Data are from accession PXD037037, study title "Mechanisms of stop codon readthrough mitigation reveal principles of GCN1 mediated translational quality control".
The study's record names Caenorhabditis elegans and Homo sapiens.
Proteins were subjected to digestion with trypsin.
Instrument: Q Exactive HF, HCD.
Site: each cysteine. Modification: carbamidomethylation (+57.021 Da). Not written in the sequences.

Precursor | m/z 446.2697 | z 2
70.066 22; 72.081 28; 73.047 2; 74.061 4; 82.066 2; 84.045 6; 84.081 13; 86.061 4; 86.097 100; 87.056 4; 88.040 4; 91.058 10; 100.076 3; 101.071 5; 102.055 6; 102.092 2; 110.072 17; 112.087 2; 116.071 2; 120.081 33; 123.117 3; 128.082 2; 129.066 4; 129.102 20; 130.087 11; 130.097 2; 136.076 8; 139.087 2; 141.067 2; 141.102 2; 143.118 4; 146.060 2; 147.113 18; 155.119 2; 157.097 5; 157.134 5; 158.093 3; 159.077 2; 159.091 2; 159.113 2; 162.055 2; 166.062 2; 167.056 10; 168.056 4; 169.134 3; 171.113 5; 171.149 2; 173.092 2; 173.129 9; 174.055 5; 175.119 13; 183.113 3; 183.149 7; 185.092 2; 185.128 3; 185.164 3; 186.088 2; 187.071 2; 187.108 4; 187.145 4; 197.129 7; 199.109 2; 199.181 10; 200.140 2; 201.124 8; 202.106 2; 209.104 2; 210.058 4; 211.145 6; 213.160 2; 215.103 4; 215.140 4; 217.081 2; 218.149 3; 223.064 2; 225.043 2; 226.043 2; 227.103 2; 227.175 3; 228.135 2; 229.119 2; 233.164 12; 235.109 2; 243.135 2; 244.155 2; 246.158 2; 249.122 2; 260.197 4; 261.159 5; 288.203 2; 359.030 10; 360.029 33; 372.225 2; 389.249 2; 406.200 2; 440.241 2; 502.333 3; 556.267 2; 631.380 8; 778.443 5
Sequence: LFEITLR - 85% / LFKIEGGK - 10%
PTMs: none; Formula: C42H70N10O11; Theoretical neutral mass: 890.5226 Da; Mass error: +2.6 ppm; Precursor neutral mass: 890.525 Da
Matched peaks for the leading candidate: 74.06 T immonium, 84.05 E-H2O immonium, 86.10 L/I immonium, 102.06 E immonium, 112.09 R-NH3 immonium, 120.08 F immonium, 158.09 y1-NH3, 175.12 y1, 233.16 a2, 261.16 b2, 288.20 y2, 372.23 y3-NH3, 389.25 y3, 502.33 y4, 631.38 y5, 778.44 y6